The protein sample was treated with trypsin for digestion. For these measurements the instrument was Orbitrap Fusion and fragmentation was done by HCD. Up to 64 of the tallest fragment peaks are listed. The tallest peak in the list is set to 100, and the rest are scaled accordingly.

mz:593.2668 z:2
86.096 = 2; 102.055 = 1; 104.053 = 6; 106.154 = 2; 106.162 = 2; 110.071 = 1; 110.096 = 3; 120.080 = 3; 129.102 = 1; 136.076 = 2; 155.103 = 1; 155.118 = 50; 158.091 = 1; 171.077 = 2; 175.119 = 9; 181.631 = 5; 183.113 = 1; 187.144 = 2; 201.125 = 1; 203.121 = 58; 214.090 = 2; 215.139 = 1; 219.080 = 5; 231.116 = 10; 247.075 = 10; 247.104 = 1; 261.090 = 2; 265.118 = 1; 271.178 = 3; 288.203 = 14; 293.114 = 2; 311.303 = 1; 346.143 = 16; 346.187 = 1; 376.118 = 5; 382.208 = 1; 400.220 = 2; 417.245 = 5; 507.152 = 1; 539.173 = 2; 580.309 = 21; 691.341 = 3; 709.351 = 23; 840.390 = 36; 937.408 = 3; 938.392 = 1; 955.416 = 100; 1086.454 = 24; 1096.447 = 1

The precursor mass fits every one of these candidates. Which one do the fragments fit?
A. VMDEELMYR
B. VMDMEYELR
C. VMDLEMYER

VMDMEYELR, labeled B. Matched fragment ions of the b and y series: 6 for A, 10 for B and 6 for C.

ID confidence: 0.99
Peaks accounted for:
y1 175.119
y2 288.203
y3 417.245
y4 580.309
y5 709.351
y6 840.390
y7 955.416
y8 1086.454
b2 231.116
b3 346.143
y1-17 158.091
y2-17 271.178
y3-17 400.220
y5-18 691.341
y7-18 937.408
y7-17 938.392
a2 203.121
int. MD-28 219.080
int. MD 247.075
int. ME 261.090
int. EY-28 265.118
int. EY 293.114
int. DME 376.118
imm L/I 86.096
imm E 102.055
imm M 104.053
imm Y 136.076